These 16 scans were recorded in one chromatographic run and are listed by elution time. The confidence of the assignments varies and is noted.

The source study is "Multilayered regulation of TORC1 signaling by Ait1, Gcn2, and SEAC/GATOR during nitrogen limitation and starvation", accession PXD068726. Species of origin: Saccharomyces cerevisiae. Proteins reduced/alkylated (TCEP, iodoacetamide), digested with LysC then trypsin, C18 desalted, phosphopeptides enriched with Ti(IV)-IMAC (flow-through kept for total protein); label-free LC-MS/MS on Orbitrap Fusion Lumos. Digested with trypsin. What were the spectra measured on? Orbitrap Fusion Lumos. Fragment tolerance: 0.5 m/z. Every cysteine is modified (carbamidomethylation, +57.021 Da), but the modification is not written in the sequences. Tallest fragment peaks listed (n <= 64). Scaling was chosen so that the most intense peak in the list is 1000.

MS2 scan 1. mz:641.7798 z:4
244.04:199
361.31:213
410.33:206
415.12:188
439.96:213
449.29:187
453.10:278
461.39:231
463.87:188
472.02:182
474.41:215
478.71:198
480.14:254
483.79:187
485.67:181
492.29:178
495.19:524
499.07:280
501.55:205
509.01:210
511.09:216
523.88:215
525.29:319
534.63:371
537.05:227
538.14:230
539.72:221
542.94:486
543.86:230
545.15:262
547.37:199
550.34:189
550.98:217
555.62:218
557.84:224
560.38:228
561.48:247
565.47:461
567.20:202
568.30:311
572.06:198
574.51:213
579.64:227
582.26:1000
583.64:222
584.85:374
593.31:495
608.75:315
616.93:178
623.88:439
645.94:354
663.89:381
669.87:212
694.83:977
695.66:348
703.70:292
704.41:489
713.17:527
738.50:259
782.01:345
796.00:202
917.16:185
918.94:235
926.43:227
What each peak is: 474.41 -> b4 | 495.19 -> y5 | 582.26 -> y6 | 663.89 -> b13-H3PO4(2+) | 713.17 -> b13(2+)
Potential peptides: {"DTTRSPSHSNSSS[Phospho]PSSSSLSSSSSK": "outside chance", "DTTRS[Phospho]PSHSNSSSPSSSSLSSSSSK": "outside chance", "DTTRSPS[Phospho]HSNSSSPSSSSLSSSSSK": "outside chance", "DTTRSPSHS[Phospho]NSSSPSSSSLSSSSSK": "outside chance"}
The peaks do not settle the modification site.
Observed mass: 2563.090 Da

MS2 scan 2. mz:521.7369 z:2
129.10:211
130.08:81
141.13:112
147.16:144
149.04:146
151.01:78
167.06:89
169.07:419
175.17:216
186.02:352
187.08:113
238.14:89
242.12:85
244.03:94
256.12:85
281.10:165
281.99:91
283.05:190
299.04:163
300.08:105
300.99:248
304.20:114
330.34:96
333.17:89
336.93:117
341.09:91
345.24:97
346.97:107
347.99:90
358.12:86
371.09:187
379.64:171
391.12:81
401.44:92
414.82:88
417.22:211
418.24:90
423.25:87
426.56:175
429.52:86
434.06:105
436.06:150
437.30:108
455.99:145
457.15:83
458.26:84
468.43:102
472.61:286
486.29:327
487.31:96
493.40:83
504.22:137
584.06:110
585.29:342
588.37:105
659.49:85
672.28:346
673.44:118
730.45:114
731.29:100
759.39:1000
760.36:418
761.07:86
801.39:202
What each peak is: 169.07 -> b2-NH3 | 175.17 -> y1 | 186.02 -> b2 | 256.12 -> b3-NH3 | 304.20 -> y2 | 417.22 -> y3 | 493.40 -> y8(2+) | 504.22 -> y4 | 672.28 -> y6-H3PO4 | 673.44 -> y6-H3PO4 isotope | 759.39 -> y7-H3PO4 | 760.36 -> y7-H3PO4 isotope
Potential peptides: {"GQSS[Phospho]VSLER": "uncertain", "GQSSVS[Phospho]LER": "uncertain"}
The peaks do not settle the modification site.
Observed mass: 1041.459 Da

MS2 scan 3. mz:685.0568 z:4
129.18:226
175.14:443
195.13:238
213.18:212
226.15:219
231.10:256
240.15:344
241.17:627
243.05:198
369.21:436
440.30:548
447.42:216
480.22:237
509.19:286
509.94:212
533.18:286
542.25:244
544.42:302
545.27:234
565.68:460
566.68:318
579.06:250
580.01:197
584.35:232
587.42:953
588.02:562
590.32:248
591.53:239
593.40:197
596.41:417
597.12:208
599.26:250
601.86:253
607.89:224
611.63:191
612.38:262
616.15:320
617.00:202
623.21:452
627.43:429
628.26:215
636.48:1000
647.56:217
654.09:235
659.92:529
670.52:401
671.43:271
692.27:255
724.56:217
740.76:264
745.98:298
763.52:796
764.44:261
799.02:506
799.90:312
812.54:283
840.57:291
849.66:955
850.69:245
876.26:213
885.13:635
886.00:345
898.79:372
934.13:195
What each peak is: 175.14 -> y1 | 231.10 -> a2 | 565.68 -> y15(3+) | 593.40 -> y10(2+) or y16-H2O(3+) | 623.21 -> y17(3+) | 670.52 -> y12-H3PO4(2+) | 763.52 -> y14-H3PO4(2+) | 799.02 -> y15-H3PO4(2+) | 812.54 -> y14(2+) or b15(2+) | 885.13 -> y17-H3PO4(2+) | 898.79 -> y16(2+) | 934.13 -> y17(2+)
Potential peptides: {"EEQQNNQATAGEHDAS[Phospho]ITRSSLDR": "uncertain", "EEQQNNQATAGEHDASITRSS[Phospho]LDR": "outside chance", "EEQQNNQATAGEHDASITRS[Phospho]SLDR": "outside chance", "EEQQNNQATAGEHDASIT[Phospho]RSSLDR": "outside chance"}
The peaks do not settle the modification site.
Observed mass: 2736.198 Da

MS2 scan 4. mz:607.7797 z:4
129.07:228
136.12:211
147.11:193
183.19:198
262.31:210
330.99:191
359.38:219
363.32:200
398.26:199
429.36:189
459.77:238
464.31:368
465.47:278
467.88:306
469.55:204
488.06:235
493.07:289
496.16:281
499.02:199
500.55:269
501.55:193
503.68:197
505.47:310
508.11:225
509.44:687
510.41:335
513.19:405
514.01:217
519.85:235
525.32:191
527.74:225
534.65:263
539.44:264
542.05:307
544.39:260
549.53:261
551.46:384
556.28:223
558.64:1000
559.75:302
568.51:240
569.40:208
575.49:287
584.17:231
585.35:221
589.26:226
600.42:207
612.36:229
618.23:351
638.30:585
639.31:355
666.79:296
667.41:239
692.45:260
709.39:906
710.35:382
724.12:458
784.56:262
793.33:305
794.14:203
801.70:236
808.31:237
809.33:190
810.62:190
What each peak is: 129.07 -> a1 | 262.31 -> y2 | 359.38 -> b3 | 363.32 -> y3 | 464.31 -> y4 | 551.46 -> y5 | 558.64 -> b10(2+) | 618.23 -> b12-H3PO4(2+) | 638.30 -> y6 | 666.79 -> b12(2+) | 709.39 -> y7 | 710.35 -> y7 isotope | 724.12 -> b13(2+) | 808.31 -> y8 or b8-H3PO4
Potential peptides: {"RSDSGVHS[Phospho]PITDNSSVASSTTSR": "uncertain", "RSDS[Phospho]GVHSPITDNSSVASSTTSR": "outside chance", "RS[Phospho]DSGVHSPITDNSSVASSTTSR": "outside chance"}
The peaks do not settle the modification site.
Observed mass: 2427.090 Da

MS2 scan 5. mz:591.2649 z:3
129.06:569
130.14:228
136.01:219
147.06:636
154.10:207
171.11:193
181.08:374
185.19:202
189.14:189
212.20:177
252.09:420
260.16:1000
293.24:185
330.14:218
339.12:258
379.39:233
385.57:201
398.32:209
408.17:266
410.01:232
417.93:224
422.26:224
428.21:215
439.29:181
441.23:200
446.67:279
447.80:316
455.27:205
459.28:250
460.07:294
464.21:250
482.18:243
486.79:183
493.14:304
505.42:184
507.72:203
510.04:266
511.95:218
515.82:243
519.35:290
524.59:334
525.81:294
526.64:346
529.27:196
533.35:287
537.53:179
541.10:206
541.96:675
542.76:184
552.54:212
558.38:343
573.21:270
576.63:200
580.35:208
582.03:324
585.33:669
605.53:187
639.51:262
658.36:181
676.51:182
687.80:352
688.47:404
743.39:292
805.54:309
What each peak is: 129.06 -> y1-H2O | 147.06 -> y1 | 189.14 -> a2 | 260.16 -> y2 | 524.59 -> y9(2+) | 558.38 -> parent-H3PO4(3+) | 582.03 -> y10(2+) | 585.33 -> parent-H2O(3+) | 639.51 -> y11(2+) | 658.36 -> y6-H2O | 676.51 -> y6 | 687.80 -> y12(2+) | 805.54 -> y7
Potential peptides: {"EST[Phospho]PDNDKESTIDIK": "favoured", "ES[Phospho]TPDNDKESTIDIK": "outside chance"}
The peaks do not settle the modification site.
Observed mass: 1770.773 Da

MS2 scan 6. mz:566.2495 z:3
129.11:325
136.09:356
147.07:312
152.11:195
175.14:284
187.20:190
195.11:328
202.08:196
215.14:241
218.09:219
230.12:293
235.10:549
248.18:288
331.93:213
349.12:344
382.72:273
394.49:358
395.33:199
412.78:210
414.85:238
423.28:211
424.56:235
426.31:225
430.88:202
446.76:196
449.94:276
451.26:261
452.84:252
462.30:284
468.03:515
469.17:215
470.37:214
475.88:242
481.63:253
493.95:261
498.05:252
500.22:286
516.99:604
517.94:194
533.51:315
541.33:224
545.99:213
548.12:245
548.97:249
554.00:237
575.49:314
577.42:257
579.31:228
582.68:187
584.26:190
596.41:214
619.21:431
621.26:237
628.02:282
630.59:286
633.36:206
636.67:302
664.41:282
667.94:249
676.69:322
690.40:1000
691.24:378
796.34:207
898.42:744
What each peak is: 129.11 -> y1-H2O | 147.07 -> y1 | 175.14 -> y3(2+) | 202.08 -> a2 | 230.12 -> b2 | 248.18 -> y2 | 349.12 -> y3 | 462.30 -> y4 | 533.51 -> parent-H3PO4(3+) | 584.26 -> a5 | 633.36 -> y6 | 690.40 -> y7 | 691.24 -> y7 isotope
Potential peptides: {"TQS[Phospho]SKDS[Phospho]IGGNITTK": "outside chance", "TQS[Phospho]S[Phospho]KDSIGGNITTK": "outside chance", "TQSS[Phospho]KDS[Phospho]IGGNITTK": "outside chance", "T[Phospho]QSSKDS[Phospho]IGGNITTK": "outside chance"}
The peaks do not settle the modification site.
Observed mass: 1695.727 Da

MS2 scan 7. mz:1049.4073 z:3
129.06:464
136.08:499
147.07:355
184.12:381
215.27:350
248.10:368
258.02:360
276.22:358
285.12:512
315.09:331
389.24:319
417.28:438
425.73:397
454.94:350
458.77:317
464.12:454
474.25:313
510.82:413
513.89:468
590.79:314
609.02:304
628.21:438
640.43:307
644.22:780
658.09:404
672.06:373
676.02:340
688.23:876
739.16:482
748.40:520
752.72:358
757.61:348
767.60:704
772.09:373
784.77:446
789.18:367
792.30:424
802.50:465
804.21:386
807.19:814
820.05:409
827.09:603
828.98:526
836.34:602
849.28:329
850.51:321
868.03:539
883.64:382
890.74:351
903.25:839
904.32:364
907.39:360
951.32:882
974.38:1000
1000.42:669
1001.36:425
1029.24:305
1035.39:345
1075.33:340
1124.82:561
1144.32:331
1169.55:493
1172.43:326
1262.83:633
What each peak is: 129.06 -> y1-H2O | 136.08 -> imm. Y | 147.07 -> y1 | 276.22 -> y2 | 389.24 -> y3 | 644.22 -> b5 | 688.23 -> y6-H3PO4 | 807.19 -> b6 | 951.32 -> b8 | 974.38 -> y9-H3PO4
Potential peptides: {"DERNEYGSGSGNGSGSGSCDTATNDS[Phospho]DLEK": "probable"}
PTMs: phosphorylation on S26; Formula: C116H181N38O61PS; Calculated mass: 3145.1688 Da; Bonds covered: 6 of 29; Observed mass: 3145.200 Da

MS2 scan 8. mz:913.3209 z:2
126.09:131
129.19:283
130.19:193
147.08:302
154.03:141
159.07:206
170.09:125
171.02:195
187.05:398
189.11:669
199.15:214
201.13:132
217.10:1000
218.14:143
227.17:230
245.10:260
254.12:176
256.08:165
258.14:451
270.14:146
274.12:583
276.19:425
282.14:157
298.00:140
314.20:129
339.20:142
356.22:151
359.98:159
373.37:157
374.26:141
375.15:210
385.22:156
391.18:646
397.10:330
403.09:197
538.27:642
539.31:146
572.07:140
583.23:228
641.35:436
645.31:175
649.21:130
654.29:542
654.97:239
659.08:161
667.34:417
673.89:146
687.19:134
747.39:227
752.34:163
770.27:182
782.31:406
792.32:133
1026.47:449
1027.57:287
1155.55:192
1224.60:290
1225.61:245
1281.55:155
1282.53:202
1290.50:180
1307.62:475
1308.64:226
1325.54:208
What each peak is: 129.19 -> y1-H2O | 147.08 -> y1 | 189.11 -> a2 | 199.15 -> b2-H2O | 217.10 -> b2 | 256.08 -> b3-H2O | 258.14 -> y2-H2O | 274.12 -> b3 | 276.19 -> y2 | 375.15 -> a4 | 385.22 -> b4-H2O | 391.18 -> y3 | 403.09 -> b4 | 538.27 -> y4 | 539.31 -> y4 isotope | 667.34 -> y5 | 782.31 -> y6 | 1026.47 -> y8 | 1027.57 -> y8 isotope | 1155.55 -> y9 | 1224.60 -> y10-H3PO4 | 1225.61 -> y10-H3PO4 isotope | 1325.54 -> y11-H3PO4
Potential peptides: {"SEGETS[Phospho]EDEDEFDEK": "favoured", "SEGET[Phospho]SEDEDEFDEK": "outside chance"}
The peaks do not settle the modification site.
Observed mass: 1824.627 Da

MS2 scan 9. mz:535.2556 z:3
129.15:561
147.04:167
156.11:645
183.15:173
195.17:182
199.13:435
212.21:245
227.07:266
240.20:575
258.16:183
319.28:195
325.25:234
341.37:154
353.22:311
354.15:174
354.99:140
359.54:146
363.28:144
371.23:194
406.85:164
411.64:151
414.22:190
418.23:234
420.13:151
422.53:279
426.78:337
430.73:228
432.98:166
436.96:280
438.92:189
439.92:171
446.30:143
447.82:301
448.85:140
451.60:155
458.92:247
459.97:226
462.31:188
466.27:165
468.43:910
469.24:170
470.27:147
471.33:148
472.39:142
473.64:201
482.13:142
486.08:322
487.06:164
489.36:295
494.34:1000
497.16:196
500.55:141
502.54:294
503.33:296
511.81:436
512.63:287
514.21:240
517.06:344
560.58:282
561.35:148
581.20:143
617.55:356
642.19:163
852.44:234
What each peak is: 156.11 -> y1 | 258.16 -> b2 | 353.22 -> b3-H2O | 371.23 -> b3 | 426.78 -> y7(2+) | 432.98 -> b8-H3PO4(2+) | 466.27 -> b4-H2O | 468.43 -> y8-H3PO4(2+) | 497.16 -> y4-NH3 or b9-H3PO4(2+) | 511.81 -> y9-H3PO4(2+) | 514.21 -> y4 | 517.06 -> y8(2+) | 617.55 -> y10(2+) | 642.19 -> y5 | 852.44 -> y7
Potential peptides: {"EQLIST[Phospho]PIKDNEH": "probable"}
PTMs: phosphorylation on T6; Formula: C65H107N18O27P; Calculated mass: 1602.7291 Da; Bonds covered: 7 of 12; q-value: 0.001; Observed mass: 1602.745 Da

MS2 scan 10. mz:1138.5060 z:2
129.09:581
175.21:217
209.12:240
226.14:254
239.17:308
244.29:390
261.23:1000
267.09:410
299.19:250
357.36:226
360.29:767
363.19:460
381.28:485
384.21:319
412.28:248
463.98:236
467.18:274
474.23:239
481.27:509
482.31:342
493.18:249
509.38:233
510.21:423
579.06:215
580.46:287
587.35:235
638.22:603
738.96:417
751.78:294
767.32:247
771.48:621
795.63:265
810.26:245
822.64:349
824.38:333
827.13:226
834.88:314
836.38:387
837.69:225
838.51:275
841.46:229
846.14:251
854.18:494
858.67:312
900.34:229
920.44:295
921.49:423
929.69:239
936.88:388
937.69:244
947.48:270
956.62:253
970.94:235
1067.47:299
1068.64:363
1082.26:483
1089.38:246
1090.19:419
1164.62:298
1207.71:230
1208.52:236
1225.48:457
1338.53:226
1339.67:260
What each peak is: 129.09 -> y1-H2O | 226.14 -> b2-H2O | 244.29 -> b2 | 261.23 -> y2 | 360.29 -> y3 | 363.19 -> b3-H2O | 381.28 -> b3 | 493.18 -> b4-NH3 | 510.21 -> b4 | 587.35 -> y5 | 638.22 -> b6 | 767.32 -> b7 | 771.48 -> y7 | 824.38 -> b8 | 920.44 -> b9-H2O or y8-H2O | 921.49 -> b9-NH3 or y8-NH3 | 1067.47 -> b10 | 1208.52 -> b12-NH3 | 1225.48 -> b12 | 1338.53 -> b13
Potential peptides: {"NEHEGAEGNESAIS[Phospho]PSNLVNK": "probable", "NEHEGAEGNES[Phospho]AISPSNLVNK": "outside chance"}
The peaks do not settle the modification site.
PTMs: phosphorylation on S14; Formula: C89H143N28O40P; Calculated mass: 2274.9754 Da; Bonds covered: 13 of 20; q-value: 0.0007; Observed mass: 2274.997 Da

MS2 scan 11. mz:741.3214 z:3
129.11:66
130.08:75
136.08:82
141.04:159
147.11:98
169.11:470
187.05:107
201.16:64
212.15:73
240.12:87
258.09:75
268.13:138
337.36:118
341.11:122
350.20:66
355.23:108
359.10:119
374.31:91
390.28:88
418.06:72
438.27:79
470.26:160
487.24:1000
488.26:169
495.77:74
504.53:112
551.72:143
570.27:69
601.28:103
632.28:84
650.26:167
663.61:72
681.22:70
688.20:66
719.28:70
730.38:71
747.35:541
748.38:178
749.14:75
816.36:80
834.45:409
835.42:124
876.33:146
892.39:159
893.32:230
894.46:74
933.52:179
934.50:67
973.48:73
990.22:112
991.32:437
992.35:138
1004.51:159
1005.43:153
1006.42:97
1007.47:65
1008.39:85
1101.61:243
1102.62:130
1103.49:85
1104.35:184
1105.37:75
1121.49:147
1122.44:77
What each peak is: 129.11 -> y1-H2O | 136.08 -> imm. Y | 147.11 -> y1 | 212.15 -> b2-H2O | 350.20 -> b3-NH3 | 390.28 -> y3 | 470.26 -> y4-NH3 | 487.24 -> y4 | 488.26 -> y4 isotope | 632.28 -> b5-NH3 or y5-H2O | 650.26 -> y5 | 747.35 -> y6 | 748.38 -> y6 isotope | 816.36 -> y7-H2O | 834.45 -> y7 | 835.42 -> y7 isotope | 876.33 -> b7-NH3 | 893.32 -> b7 | 894.46 -> b7 isotope | 933.52 -> y8 | 934.50 -> y8 isotope | 991.32 -> b8-NH3 | 992.35 -> b8-NH3 isotope | 1004.51 -> y9 | 1008.39 -> b8 | 1101.61 -> y10 | 1102.62 -> y10 isotope | 1104.35 -> b9-NH3 | 1105.37 -> b9-NH3 isotope | 1121.49 -> b9 | 1122.44 -> b9 isotope
Potential peptides: {"QTHS[Phospho]DDEDLPAVSPYPNEK": "favoured", "QT[Phospho]HSDDEDLPAVSPYPNEK": "outside chance"}
The peaks do not settle the modification site.
Observed mass: 2220.942 Da

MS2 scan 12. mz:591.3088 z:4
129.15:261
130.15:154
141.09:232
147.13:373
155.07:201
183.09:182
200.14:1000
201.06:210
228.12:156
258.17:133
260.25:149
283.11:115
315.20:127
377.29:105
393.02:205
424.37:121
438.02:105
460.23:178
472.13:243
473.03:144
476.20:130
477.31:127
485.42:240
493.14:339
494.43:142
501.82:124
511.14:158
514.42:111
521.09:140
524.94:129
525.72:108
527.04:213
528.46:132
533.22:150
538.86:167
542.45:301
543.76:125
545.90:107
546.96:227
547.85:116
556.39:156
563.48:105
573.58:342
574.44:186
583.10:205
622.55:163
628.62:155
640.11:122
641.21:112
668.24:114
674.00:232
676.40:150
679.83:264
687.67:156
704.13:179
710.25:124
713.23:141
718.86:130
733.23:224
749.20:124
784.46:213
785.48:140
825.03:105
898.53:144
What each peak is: 129.15 -> y1-H2O | 147.13 -> y1 | 200.14 -> a2 | 228.12 -> b2 | 260.25 -> y2 | 315.20 -> b3 | 460.23 -> y4 | 485.42 -> b5 | 542.45 -> b11-H2O(2+) | 556.39 -> y5-NH3 | 573.58 -> y5 | 784.46 -> y7 | 785.48 -> y7 isotope | 898.53 -> y8
Potential peptides: {"NISGISHSAPHS[Phospho]PVNPNISLIK": "uncertain", "NISGISHS[Phospho]APHSPVNPNISLIK": "outside chance", "NISGIS[Phospho]HSAPHSPVNPNISLIK": "outside chance", "NIS[Phospho]GISHSAPHSPVNPNISLIK": "outside chance"}
The peaks do not settle the modification site.
Observed mass: 2361.206 Da

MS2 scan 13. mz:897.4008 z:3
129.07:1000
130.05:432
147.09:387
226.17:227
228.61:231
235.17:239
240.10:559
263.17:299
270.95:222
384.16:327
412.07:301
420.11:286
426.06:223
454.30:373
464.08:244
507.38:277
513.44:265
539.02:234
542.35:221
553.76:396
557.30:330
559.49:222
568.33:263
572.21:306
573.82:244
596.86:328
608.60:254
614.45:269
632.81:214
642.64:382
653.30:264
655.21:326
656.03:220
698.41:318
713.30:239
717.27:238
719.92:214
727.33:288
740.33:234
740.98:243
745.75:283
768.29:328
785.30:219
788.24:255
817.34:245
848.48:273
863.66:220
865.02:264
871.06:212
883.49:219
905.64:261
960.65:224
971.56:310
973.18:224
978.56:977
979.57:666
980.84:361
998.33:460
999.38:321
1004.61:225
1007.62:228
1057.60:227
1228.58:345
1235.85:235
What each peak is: 129.07 -> a1 or y1-H2O | 147.09 -> y1 | 270.95 -> b2 | 384.16 -> b3 | 420.11 -> y4 | 507.38 -> y5 | 553.76 -> y10(2+) | 557.30 -> b10-H3PO4(2+) | 740.33 -> y13(2+) | 768.29 -> b7-H3PO4 | 865.02 -> parent-H3PO4(3+) | 883.49 -> b8-H3PO4 | 905.64 -> b15(2+) | 978.56 -> y9 | 979.57 -> y9 isotope | 998.33 -> b9-H3PO4 | 999.38 -> b9-H3PO4 isotope | 1228.58 -> b11-H3PO4 or b21(2+)
Potential peptides: {"RNIS[Phospho]MALDDDDEEKPSWTSSVSK": "secure"}
PTMs: phosphorylation on S4; Formula: C108H173N30O46PS; Calculated mass: 2689.1579 Da; Bonds covered: 9 of 22; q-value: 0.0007; Observed mass: 2689.181 Da

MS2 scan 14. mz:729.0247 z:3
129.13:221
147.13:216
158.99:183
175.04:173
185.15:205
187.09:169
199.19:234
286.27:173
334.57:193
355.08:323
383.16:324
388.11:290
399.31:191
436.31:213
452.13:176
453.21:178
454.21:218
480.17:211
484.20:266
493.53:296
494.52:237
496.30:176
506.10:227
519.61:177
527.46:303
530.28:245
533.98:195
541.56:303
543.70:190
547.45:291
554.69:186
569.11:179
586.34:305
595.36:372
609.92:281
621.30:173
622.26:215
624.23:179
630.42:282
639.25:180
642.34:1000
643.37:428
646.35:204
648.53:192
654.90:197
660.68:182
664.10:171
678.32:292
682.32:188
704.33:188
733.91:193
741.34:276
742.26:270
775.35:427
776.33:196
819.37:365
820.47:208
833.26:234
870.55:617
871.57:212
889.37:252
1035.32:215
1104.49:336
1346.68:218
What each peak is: 129.13 -> y1-H2O | 147.13 -> y1 | 530.28 -> b5 | 642.34 -> y6 | 643.37 -> y6 isotope | 704.33 -> b7 | 741.34 -> y13(2+) | 819.37 -> b8 | 820.47 -> b8 isotope | 870.55 -> y8 | 889.37 -> b9-NH3 | 1035.32 -> b10 | 1104.49 -> b11-H3PO4 | 1346.68 -> b13-H3PO4
Potential peptides: {"SRASQSSDSES[Phospho]IEVPTAILK": "favoured", "SRASQSSDS[Phospho]ESIEVPTAILK": "outside chance"}
The peaks do not settle the modification site.
Observed mass: 2184.052 Da

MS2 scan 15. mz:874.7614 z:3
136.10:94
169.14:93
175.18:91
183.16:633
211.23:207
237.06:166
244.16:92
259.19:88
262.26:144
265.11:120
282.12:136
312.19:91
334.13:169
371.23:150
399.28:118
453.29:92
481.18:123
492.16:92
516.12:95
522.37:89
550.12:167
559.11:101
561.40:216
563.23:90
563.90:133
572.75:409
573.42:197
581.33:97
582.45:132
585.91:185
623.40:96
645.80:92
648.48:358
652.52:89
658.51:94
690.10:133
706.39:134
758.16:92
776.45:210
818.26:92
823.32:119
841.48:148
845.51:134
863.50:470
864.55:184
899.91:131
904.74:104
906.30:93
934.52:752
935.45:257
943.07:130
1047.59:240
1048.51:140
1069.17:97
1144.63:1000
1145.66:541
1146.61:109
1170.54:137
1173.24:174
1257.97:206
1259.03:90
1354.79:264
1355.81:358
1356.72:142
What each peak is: 136.10 -> imm. Y | 175.18 -> y1 | 237.06 -> a2 | 244.16 -> y2-H2O | 262.26 -> y2 | 265.11 -> b2 | 334.13 -> b3-H3PO4 | 481.18 -> b4-H3PO4 | 561.40 -> y5 | 572.75 -> y11(2+) | 585.91 -> b12-H3PO4(2+) | 648.48 -> y6 | 776.45 -> y7 | 863.50 -> y8 | 864.55 -> y8 isotope | 934.52 -> y9 | 1047.59 -> y10 | 1048.51 -> y10 isotope | 1144.63 -> y11 | 1145.66 -> y11 isotope | 1170.54 -> b12-H3PO4 or y23-H2O(2+) | 1354.79 -> y13
Potential peptides: {"TYS[Phospho]FSSSVSGNAPLPLASQSSLVSR": "uncertain", "TYSFS[Phospho]SSVSGNAPLPLASQSSLVSR": "outside chance", "TYSFSS[Phospho]SVSGNAPLPLASQSSLVSR": "outside chance", "TYSFSSS[Phospho]VSGNAPLPLASQSSLVSR": "outside chance"}
The peaks do not settle the modification site.
Observed mass: 2621.262 Da

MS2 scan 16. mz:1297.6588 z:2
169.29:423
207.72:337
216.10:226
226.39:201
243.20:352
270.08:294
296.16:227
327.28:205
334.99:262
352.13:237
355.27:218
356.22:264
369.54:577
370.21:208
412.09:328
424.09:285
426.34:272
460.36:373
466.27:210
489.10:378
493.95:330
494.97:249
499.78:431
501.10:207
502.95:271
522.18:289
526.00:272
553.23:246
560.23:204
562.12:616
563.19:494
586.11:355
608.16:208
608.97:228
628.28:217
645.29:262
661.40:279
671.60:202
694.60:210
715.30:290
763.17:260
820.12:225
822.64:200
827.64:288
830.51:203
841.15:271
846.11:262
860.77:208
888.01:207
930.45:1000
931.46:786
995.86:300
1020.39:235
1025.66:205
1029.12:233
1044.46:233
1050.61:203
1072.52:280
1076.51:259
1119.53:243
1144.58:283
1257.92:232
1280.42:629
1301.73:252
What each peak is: 216.10 -> y2-H2O | 334.99 -> y3 | 412.09 -> a4 | 562.12 -> y5 | 608.16 -> b6-NH3 | 661.40 -> y6 | 715.30 -> y7-NH3 | 930.45 -> y9 | 1144.58 -> y11 | 1257.92 -> y12
Potential peptides: {"S[Phospho]ASNQGAPFSPVNITLPTAVVQTSK": "favoured", "SASNQGAPFS[Phospho]PVNITLPTAVVQTSK": "outside chance"}
The peaks do not settle the modification site.
Observed mass: 2593.303 Da